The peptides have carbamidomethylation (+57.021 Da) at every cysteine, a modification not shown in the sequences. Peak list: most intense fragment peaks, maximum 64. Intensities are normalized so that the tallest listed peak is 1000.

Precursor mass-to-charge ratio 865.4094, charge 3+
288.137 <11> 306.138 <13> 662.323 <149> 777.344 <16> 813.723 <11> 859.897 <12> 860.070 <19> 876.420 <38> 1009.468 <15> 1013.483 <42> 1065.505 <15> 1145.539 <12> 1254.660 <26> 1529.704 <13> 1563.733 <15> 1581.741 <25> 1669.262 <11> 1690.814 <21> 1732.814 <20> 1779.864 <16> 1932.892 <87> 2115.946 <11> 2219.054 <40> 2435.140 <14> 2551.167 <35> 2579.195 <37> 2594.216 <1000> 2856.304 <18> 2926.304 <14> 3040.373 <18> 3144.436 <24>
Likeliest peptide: GTFASLSELHCDKLHVDPENFR, carrying a sodium ion in place of a proton (+21.982 Da) at an undetermined site
Certainty: uncertain
Runners-up: n/a
Measured neutral mass: 2593.206 Da
Matched peaks:
662.323: y5
777.344: y6
876.420: y7
1013.483: y8
1254.660: y10
1529.704: y12
1779.864: y14
1009.468: y16^2
1065.505: b10
1581.741: b14
859.897: b15^2
1932.892: b17
288.137: b3-18
1563.733: b14-18
2594.216: p

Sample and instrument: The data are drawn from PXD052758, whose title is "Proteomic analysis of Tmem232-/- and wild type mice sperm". Sample source (organism): Mus musculus. Digestion of the proteins employed trypsin. Tandem mass spectra were obtained on timsTOF Pro. Fragment peaks have been charge-reduced to 1+ wherever their charge could be determined.